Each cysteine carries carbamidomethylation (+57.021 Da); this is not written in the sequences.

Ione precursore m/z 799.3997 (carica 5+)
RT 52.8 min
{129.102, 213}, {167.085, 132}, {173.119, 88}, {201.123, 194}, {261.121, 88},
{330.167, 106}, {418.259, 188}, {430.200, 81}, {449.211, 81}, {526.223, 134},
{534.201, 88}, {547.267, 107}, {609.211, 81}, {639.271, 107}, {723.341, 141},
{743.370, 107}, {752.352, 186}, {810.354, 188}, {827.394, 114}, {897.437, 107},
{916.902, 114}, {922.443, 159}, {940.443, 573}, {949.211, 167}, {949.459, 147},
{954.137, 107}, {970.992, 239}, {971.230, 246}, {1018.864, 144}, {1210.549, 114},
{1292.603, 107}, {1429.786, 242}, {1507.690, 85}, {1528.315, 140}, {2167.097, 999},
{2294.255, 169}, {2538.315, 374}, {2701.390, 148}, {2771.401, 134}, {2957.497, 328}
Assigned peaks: y4 = 418.26, y13 = 1429.79, y19 = 2167.10, y23 = 2538.32, y24 +Y = 2701.39, b2 +LS = 201.12, b7 = 752.35, b9 +ST = 940.44, b13 = 1292.60, y1-H2O = 129.10, b9-H2O = 922.44, internal SLE = 330.17
Interpretation: LSLEGDHSTPPSAYGSVKPYTNFDAERDALNIETAVK
ID confidence: 0.60
Not ruled out: other (0.40)

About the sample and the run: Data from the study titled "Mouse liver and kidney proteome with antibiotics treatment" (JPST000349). Sample from Mus musculus. Liver and kidney membrane fractions (crude and plasma membrane), digested and analysed on a TripleTOF 5600 in information-dependent acquisition mode. Peptides were generated by digestion with trypsin. The spectra were recorded on TripleTOF 5600.